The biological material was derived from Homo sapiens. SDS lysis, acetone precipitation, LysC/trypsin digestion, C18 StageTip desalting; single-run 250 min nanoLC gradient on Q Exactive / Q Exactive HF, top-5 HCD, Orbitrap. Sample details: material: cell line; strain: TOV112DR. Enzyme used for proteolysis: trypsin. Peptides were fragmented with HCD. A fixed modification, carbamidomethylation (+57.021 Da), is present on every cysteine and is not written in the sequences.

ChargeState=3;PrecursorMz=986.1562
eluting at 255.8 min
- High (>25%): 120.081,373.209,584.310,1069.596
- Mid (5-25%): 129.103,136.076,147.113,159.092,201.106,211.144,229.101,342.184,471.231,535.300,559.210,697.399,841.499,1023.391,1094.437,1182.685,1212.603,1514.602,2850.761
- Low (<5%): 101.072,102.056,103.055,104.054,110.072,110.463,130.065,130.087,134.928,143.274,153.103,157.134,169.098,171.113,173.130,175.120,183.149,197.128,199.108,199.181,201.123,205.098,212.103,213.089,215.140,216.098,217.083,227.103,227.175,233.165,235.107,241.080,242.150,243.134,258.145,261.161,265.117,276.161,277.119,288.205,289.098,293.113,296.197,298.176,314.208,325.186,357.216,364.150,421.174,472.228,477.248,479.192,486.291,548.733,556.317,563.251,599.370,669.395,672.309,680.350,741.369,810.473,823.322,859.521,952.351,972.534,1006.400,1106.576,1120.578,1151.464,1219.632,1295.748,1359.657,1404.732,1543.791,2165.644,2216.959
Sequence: YEWSQEEAAGFTDFLLPMLELIPEK - 99%
Modified residues: none
Calculated monoisotopic mass: 2955.4252 Da
Matched intensity: 70%
Cleavages seen: 17 of 24
Source protein: SRSF protein kinase 1 (SRPK1, Q96SB4)
Location: 616-640
Organism: Homo sapiens
Order taken from the database: Y1-E2, S4-E6, F11-D13, L19-E20, P23-E24
Ion assignments: 101.072 Imm-Q | 102.056 Imm-E | 104.054 Imm-M | 120.081 Imm-F | 129.103 y1-H2O | 130.087 y1-NH3 | 136.076 Imm-Y | 147.113 y1 | 159.092 Imm-W | 183.149 int LP-CO | 199.108 int PE-CO | 199.181 int LL-CO | 201.106 int PM-CO | 205.098 int GF | 211.144 int LP | 215.140 int LE-CO | 216.098 int SQ | 217.083 int TD | 227.103 int PE | 227.175 int LL | 229.101 int PM | 233.165 int FL-CO | 243.134 int LE | 258.145 y2-H2O | 261.161 int FL | 265.117 a2 | 293.113 b2 | 342.184 int LPM | 364.150 int FTD | 373.209 y3 | 421.174 int GFTD | 479.192 b3 | 486.291 y4 | 535.300 y9 2+ | 584.310 int PMLEL | 599.370 y5 | 823.322 b6 | 841.499 y7 | 952.351 b7 | 972.534 y8 | 1023.391 b8 | 1069.596 y9 | 1094.437 b9 | 1151.464 b10 | 1182.685 y10 | 1295.748 y11 | 1514.602 b13